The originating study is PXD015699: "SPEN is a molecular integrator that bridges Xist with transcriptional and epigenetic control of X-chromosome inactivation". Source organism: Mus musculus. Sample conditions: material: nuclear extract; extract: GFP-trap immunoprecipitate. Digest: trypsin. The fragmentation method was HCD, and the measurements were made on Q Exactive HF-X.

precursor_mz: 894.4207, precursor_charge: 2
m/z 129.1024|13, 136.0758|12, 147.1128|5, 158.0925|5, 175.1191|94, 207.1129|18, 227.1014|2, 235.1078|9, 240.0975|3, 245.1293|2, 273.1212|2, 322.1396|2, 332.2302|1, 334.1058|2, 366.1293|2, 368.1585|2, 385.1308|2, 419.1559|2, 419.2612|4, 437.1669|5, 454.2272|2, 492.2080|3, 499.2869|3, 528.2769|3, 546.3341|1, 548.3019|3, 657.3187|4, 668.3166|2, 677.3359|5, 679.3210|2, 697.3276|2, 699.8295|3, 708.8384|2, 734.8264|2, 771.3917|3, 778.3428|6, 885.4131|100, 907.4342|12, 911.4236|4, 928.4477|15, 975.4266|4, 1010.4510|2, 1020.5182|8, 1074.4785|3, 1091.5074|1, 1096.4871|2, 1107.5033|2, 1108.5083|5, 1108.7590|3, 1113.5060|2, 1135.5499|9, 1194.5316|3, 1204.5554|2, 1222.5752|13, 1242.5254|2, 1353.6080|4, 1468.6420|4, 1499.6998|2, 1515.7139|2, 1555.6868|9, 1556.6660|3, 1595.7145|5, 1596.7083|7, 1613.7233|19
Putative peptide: ELERERDYPFYDR
Est. probability: 0.99
Chemical formula: C79H114N22O26
Monoisotopic mass: 1786.8275 Da
Mass error: -0.3 ppm
Share of listed intensity explained: 61%
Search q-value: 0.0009
From protein: RNA-binding protein 15 (Rbm15, Q0VBL3)
Position in protein: 325-337
Species: Mus musculus
Residues the ladder does not order: E1-E3, P9-F10, Y11-D12
Peak assignments: y1 at 175.1191, y5 at 697.3276, y7 at 975.4266, y10 2+ at 708.8384, b4 at 528.2769, b5 at 657.3187, b7 at 928.4477, b8 at 1091.5074, b10 2+ at 668.3166, b12 at 1613.7233, y1-NH3 at 158.0925, y2-NH3 at 273.1212, y5-H2O at 679.3210, y8-H2O at 1113.5060, y10-H2O 2+ at 699.8295, b7-NH3 at 911.4236, b8-NH3 at 1074.4785, b12-H2O at 1595.7145, b12-NH3 at 1596.7083, precursor-H2O 2+ at 885.4131, internal PF at 245.1293, Imm-Y at 136.0758